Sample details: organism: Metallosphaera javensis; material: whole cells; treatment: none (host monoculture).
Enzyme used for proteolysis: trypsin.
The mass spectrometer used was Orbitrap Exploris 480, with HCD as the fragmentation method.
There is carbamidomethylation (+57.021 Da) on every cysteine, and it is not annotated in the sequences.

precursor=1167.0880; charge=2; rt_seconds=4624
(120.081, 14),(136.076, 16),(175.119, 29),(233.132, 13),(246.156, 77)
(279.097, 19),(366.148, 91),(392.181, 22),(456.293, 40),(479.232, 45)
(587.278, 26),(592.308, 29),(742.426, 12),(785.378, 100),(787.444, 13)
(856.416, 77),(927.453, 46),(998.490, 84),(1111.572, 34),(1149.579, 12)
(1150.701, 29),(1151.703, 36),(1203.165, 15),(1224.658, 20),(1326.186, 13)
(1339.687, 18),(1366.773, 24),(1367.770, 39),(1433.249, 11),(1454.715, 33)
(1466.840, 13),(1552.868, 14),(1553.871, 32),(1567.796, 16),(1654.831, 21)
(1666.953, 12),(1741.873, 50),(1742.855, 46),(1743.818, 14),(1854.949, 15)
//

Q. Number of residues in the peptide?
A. A total of 22 residues.

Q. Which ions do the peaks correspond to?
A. 120.081 imm F; 175.119 y1; 246.156 y2; 366.148 b3; 479.232 b4; 587.278 y5; 785.378 y7; 856.416 y8; 927.453 y9; 998.490 y10; 1111.572 y11; 1224.658 y12; 1339.687 y13; 1454.715 y14; 1567.796 y15; 1654.831 y16; 1741.873 y17; 1854.949 y18

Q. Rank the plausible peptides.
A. AFM(ox)IISSLDDLLAAAPTPEDAR
ID confidence: near certain

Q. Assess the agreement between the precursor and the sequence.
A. Compared with the calculated m/z (1167.0883), the error amounts to -0.3 ppm.

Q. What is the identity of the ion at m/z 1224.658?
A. The m/z 1224.658 peak is y12, meaning the last 12 residues (LLAAAPTPEDAR), charge 1+.

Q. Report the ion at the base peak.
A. The peak at m/z 785.378 belongs to y7, i.e. the last 7 residues (PTPEDAR), charge 1+.